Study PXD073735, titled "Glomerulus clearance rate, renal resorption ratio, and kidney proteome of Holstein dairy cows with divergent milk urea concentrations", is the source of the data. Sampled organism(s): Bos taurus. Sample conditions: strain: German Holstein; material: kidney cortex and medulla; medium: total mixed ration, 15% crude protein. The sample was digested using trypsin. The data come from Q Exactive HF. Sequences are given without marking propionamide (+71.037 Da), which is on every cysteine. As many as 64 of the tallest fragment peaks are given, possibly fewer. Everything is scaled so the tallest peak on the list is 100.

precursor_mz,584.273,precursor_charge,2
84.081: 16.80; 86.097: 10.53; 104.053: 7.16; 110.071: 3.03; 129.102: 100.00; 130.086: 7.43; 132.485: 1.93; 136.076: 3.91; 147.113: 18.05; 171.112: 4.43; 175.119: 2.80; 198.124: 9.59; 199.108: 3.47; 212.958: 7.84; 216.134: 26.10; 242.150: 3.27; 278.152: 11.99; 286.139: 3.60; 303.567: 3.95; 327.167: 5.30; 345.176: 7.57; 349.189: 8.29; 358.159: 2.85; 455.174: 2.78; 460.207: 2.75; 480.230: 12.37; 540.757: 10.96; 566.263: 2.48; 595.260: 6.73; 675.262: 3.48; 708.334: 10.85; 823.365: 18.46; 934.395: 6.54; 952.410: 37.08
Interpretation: SKEDIDMAMK - almost certain
Molecular formula: C47H82N12O18S2
Calculated mass: 1166.5311 Da
Cleavages seen: 9 of 9
Neutral mass: 1166.531 Da
Peptide ends: one end was not made by the enzyme
Residues whose order the peaks leave open: none
Peak assignments:
84.081: 16.80 (K-NH3 immonium); 86.097: 10.53 (L/I immonium); 104.053: 7.16 (M immonium); 110.071: 3.03 (n/a); 129.102: 100.00 (y1-H2O); 130.086: 7.43 (y1-NH3); 132.485: 1.93 (n/a); 136.076: 3.91 (n/a); 147.113: 18.05 (y1); 171.112: 4.43 (n/a); 175.119: 2.80 (n/a); 198.124: 9.59 (b2-H2O); 199.108: 3.47 (b2-NH3); 212.958: 7.84 (n/a); 216.134: 26.10 (b2); 242.150: 3.27 (n/a); 278.152: 11.99 (y2); 286.139: 3.60 (n/a); 303.567: 3.95 (n/a); 327.167: 5.30 (b3-H2O); 345.176: 7.57 (b3); 349.189: 8.29 (y3); 358.159: 2.85 (EDI internal); 455.174: 2.78 (n/a); 460.207: 2.75 (b4); 480.230: 12.37 (y4); 540.757: 10.96 (y9²⁺); 566.263: 2.48 (n/a); 595.260: 6.73 (y5); 675.262: 3.48 (n/a); 708.334: 10.85 (y6); 823.365: 18.46 (y7); 934.395: 6.54 (y8-H2O); 952.410: 37.08 (y8)